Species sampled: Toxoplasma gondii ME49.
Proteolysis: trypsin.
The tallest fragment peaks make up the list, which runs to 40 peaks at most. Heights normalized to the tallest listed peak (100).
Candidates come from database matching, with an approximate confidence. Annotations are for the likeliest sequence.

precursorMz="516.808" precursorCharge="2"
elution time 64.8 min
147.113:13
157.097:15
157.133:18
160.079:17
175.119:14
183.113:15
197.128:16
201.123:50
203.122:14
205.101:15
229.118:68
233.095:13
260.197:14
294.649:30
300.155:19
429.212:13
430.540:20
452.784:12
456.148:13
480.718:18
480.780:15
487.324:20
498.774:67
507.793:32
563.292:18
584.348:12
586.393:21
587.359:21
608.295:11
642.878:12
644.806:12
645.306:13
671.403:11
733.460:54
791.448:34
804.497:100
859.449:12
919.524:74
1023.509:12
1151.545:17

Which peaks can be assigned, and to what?
147.113,y1
260.197,y2
487.324,y4
586.393,y5
733.460,y6
804.497,y7
919.524,y8
229.118,b2
300.155,b3
429.212,b4-H2O
201.123,a2

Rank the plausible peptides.
1. LDAFVNLLK, probability 0.99

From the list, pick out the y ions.
y1, y2, y4, y5, y6, y7 and y8.

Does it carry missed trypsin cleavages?
Count: 0.

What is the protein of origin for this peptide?
V-type proton ATPase subunit H (TGME49_208590, A0A125YWH0), residues 212 to 220.

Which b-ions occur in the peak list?
b2 and b3.